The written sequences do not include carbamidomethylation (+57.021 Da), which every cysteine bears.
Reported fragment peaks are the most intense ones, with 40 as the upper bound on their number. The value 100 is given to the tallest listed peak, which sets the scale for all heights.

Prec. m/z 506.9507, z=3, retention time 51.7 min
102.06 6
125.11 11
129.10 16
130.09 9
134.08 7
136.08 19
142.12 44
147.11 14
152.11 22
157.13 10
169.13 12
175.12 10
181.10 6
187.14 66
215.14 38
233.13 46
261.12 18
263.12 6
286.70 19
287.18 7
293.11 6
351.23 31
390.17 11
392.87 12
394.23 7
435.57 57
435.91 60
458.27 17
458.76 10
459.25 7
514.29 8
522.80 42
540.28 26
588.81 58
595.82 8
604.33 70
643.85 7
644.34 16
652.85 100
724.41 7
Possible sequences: {"LTPYEVDELRRK": "firm"}
Modifications: none
Elemental formula: C67H111N19O21
Theoretical neutral mass: 1517.8202 Da
Mass error: +6.6 ppm
Cleavages seen: 7 of 11
Precursor neutral mass: 1517.830 Da
Assigned peaks: y1 (147.11); y4 2+ (286.70); y5 2+ (351.23); y7 2+ (458.27); y8 2+ (522.80); y9 2+ (604.33); y10 2+ (652.85); y10 3+ (435.57); b2 (215.14); y1-H2O (129.10); y1-NH3 (130.09); y9-NH3 2+ (595.82); y10-H2O 2+ (643.85); y10-NH3 2+ (644.34); a2 (187.14); internal-PY-CO (233.13); internal-PY (261.12); internal-YE (293.11); internal-PYE (390.17); imm E (102.06); imm Y (136.08); y10 3+ iso1 (435.91)

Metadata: The origin of the sample is Homo sapiens. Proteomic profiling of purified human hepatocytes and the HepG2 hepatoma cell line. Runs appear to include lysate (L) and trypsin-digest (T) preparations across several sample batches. Sample details: method: Q Exactive, LC-MS/MS. Protease: trypsin. Fragmentation | HCD.